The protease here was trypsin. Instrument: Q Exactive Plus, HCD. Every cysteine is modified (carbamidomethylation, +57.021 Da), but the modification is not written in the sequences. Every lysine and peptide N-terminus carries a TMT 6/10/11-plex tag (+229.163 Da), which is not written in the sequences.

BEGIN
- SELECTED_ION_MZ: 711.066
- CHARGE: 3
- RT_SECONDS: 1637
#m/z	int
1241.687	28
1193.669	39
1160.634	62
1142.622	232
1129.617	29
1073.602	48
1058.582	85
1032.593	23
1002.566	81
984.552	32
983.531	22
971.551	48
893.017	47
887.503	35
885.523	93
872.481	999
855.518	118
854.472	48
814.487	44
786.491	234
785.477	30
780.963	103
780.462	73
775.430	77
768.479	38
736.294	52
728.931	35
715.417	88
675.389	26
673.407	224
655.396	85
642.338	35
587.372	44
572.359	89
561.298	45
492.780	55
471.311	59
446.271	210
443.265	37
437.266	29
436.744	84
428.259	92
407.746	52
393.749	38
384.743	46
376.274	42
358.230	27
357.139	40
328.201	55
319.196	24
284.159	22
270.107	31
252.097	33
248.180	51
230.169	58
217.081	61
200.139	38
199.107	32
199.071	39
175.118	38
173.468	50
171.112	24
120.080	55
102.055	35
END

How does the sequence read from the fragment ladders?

Charge 3+ and m/z 711.066 put the neutral mass of the precursor at 2130.176 Da.

Stepping through the y ions from the C-terminus, beginning from water plus a proton (19.018):
y1 175.118: +156.100 = R
y? 446.271: +271.153 = residues not identified by this step
y? 561.298: +115.027 = D
y? 775.430: +214.132 = possibly L/I + T (order not shown)
y? 872.481: +97.051 = P
y? 971.551: +99.070 = V
y? 1058.582: +87.031 = S
y? 1129.617: +71.035 = A
From: last y ion; to: whole peptide (MH+); difference: 1001.57 = residues not identified by this step

b fragments, read from the N-terminus, starting with one proton (1.007):
b1 358.230: +357.223 = Q with the terminal +229.16
b2 471.311: +113.081 = L/I
b3 572.359: +101.048 = T
b4 673.407: +101.048 = T
b5 786.491: +113.084 = L/I
b7 1002.566: +216.075 = possibly D + T, or E + S (order not shown)
b8 1073.602: +71.036 = A
b9 1160.634: +87.032 = S

Sequence with mass gaps: QLTTL(216.075 Da)ASVP(214.132 Da)D(271.153 Da)R. Read L as L or I.

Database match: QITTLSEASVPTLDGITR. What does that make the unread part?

Gap 216.075 -> SE (216.075)
Gap 214.132 -> TL (214.132)
Gap 271.153 -> GIT (271.153)
The whole peptide comes to 2130.174 Da, against 2130.176 measured.

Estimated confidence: almost certain
Peak annotations: {"175.118": "y1", "446.271": "y4", "561.298": "y5", "775.430": "y7", "872.481": "y8", "436.744": "y8^2", "971.551": "y9", "1058.582": "y10", "1129.617": "y11", "358.230": "b1", "471.311": "b2", "572.359": "b3", "673.407": "b4", "786.491": "b5", "1002.566": "b7", "1073.602": "b8", "1160.634": "b9", "428.259": "y4-H2O", "854.472": "y8-H2O", "655.396": "b4-H2O", "768.479": "b5-H2O", "855.518": "b6-H2O", "984.552": "b7-H2O", "1142.622": "b9-H2O", "1241.687": "b10-H2O", "171.112": "internal GI", "199.071": "internal SE-H2O", "199.107": "internal PT", "217.081": "internal SE", "284.159": "internal SVP", "102.055": "immonium E", "230.169": "tag ion"}